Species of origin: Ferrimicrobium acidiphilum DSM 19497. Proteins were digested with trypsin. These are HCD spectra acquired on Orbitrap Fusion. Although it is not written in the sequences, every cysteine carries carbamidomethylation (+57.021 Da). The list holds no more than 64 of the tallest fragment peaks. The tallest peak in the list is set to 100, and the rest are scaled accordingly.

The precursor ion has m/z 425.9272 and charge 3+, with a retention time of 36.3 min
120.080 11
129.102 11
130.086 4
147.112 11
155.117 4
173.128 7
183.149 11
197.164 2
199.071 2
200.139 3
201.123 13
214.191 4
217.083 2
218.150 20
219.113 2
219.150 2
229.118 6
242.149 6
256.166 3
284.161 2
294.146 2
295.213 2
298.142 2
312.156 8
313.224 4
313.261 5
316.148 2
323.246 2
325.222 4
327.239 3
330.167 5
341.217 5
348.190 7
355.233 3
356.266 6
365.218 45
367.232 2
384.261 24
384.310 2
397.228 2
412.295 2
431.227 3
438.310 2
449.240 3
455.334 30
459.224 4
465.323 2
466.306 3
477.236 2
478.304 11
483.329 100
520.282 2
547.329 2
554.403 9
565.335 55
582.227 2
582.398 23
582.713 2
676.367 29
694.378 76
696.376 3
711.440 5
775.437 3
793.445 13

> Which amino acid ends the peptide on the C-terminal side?
Lysine [K].

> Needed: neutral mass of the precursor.
1274.760 Da, calculated as (m/z − 1.00728) × 3.

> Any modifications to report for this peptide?
No modification to report.

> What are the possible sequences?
{"KIAAVVESIFAK": 0.99}

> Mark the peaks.
immonium F	120.080
y1-H2O+	129.102
y1-NH3+	130.086
y1+	147.112
int(ES-H2O)	199.071
y2-H2O+	200.139
y2-NH3+	201.123
a2+	214.191
int(ES)	217.083
y2+	218.150
int(FA)	219.113
int(VE)	229.118
int(AAV)	242.149
int(IAA)	256.166
b3-H2O+	295.213
int(VES-H2O)	298.142
int(ESI-H2O)	312.156
b3+	313.224
int(VES)	316.148
int(ESI)	330.167
int(AAVV)	341.217
y3-NH3+	348.190
int(IAAV)	355.233
a4+	356.266
y3+	365.218
b4-NH3+	367.232
b4+	384.261
y7++	397.228
a5+	455.334
b5-H2O+	465.323
b5-NH3+	466.306
int(ESIF)	477.236
y4+	478.304
b5+	483.329
y5-H2O+	547.329
a6+	554.403
y5+	565.335
b6+	582.398
y6-H2O+	676.367
y6+	694.378
b7+	711.440
y7-H2O+	775.437
y7+	793.445